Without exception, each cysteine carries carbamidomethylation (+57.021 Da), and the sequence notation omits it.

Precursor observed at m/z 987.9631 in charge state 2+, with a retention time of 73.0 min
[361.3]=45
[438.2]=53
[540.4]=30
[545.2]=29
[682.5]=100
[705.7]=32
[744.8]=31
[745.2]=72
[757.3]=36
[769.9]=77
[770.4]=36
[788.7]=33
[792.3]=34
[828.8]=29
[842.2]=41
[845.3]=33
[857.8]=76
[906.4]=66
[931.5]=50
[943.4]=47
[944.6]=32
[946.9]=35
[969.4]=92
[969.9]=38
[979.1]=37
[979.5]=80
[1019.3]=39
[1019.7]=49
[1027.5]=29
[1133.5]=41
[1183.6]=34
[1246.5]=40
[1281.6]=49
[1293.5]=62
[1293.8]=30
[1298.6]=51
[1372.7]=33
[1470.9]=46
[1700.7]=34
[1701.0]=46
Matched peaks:
438.2	y3
682.5	y5
792.3	b7
842.2	y6
857.8	y14++
931.5	y15++
979.1	parent-H2O++
1019.3	b9
1133.5	b10
1183.6	y9
1293.5	b11
1298.6	y10
1700.7	b14
Candidate peptides:
1. IFGTEEDKVNCPFYQK (near certain)
Mods: only the fixed ones | Calculated mass: 1973.9193 Da | Precursor error: -3.9 ppm | Matched intensity: 35% | Protein match: Uncharacterized protein (AB1Y20_016725, A0AB34I945) | Measured neutral mass: 1973.912 Da | Stretches of unproven order: G3-E6, K8-V9, P12-F13, Q15-K16

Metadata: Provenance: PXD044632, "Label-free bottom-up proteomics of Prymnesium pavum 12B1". Organism(s): Prymnesium parvum. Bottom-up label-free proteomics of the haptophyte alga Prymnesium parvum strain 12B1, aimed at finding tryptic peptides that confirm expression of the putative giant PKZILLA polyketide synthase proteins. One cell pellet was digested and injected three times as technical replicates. Sample conditions: strain: 12B1; material: lyophilized cell pellet; extract: tryptic peptides (urea/SDS lysate). Peptides were generated by digestion with trypsin. MS/MS on Orbitrap Fusion, fragmentation by CID. Fragment masses are of low resolution, good to about 0.5 m/z.